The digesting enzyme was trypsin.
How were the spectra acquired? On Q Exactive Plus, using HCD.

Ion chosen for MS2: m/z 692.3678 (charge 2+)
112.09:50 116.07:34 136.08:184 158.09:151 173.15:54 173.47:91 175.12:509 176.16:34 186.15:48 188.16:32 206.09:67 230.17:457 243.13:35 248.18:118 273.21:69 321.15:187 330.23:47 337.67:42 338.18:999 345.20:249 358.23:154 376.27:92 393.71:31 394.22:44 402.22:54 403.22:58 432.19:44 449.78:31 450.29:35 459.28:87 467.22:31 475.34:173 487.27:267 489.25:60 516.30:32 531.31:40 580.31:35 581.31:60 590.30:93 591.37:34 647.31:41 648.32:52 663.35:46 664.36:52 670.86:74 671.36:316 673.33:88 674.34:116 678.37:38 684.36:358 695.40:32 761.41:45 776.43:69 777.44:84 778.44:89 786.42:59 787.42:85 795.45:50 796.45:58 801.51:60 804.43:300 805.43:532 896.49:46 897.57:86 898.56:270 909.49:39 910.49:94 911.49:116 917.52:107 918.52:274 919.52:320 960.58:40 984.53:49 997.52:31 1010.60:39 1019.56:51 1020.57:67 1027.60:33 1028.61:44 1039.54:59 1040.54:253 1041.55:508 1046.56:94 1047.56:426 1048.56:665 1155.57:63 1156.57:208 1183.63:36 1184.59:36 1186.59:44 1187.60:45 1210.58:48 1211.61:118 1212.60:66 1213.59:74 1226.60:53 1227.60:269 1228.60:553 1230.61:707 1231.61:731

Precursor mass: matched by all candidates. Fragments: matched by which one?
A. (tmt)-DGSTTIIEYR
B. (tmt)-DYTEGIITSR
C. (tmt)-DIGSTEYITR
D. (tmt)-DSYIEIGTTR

A = (tmt)-DGSTTIIEYR. Ion matches (b and y): 12 for A, 3 for B, 3 for C and 3 for D.

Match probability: 99%
Peak labels: 112.09 = immonium R-NH3; 136.08 = immonium Y; 158.09 = y1-NH3; 175.12 = y1; 230.17 = tag ion; 321.15 = y2-NH3; 338.18 = y2; 345.20 = b1; 402.22 = b2; 403.22 = int STTI; 467.22 = y3; 489.25 = b3; 580.31 = y4; 590.30 = b4; 673.33 = b5-H2O; 776.43 = y6-H2O; 786.42 = b6-H2O; 804.43 = b6; 917.52 = b7; 1039.54 = y9; 1046.56 = b8